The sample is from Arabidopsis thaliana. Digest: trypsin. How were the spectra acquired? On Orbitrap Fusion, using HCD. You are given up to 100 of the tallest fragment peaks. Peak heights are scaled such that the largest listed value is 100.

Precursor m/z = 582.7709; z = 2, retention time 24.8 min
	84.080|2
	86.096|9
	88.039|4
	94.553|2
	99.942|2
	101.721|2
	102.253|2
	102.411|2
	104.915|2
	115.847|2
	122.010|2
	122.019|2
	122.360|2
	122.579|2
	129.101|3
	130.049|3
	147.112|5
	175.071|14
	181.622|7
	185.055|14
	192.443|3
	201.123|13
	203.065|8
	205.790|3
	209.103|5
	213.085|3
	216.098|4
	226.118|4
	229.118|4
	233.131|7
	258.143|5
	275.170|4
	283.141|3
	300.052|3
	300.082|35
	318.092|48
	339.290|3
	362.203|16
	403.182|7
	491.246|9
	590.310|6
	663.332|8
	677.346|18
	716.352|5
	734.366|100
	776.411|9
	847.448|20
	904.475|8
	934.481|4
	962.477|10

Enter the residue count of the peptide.
Length: 11 residues.

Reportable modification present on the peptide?
No, nothing to report.

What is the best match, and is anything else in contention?
1) DSDIGSVESQK (prob. 99%)

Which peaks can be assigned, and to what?
| m/z | ion |
|---|---|
| 84.080 | immonium K-NH3 |
| 86.096 | immonium L/I |
| 88.039 | a1 |
| 129.101 | y1-H2O |
| 147.112 | y1 |
| 175.071 | a2 |
| 185.055 | b2-H2O |
| 201.123 | int(DI-CO) |
| 203.065 | b2 |
| 216.098 | int(SQ) |
| 229.118 | int(DI) |
| 258.143 | y2-NH3 |
| 275.170 | y2 |
| 300.082 | b3-H2O |
| 318.092 | b3 |
| 362.203 | y3 |
| 403.182 | int(SVES) |
| 491.246 | y4 |
| 590.310 | y5 |
| 677.346 | y6 |
| 716.352 | y7-H2O |
| 734.366 | y7 |
| 847.448 | y8 |
| 962.477 | y9 |

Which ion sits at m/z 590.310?
m/z 590.310 is labelled y5, which refers to the last 5 residues (VESQK), charge 1+.

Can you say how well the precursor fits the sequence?
Compared with the calculated m/z (582.7726), the error amounts to -2.9 ppm.

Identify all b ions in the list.
b2 and b3.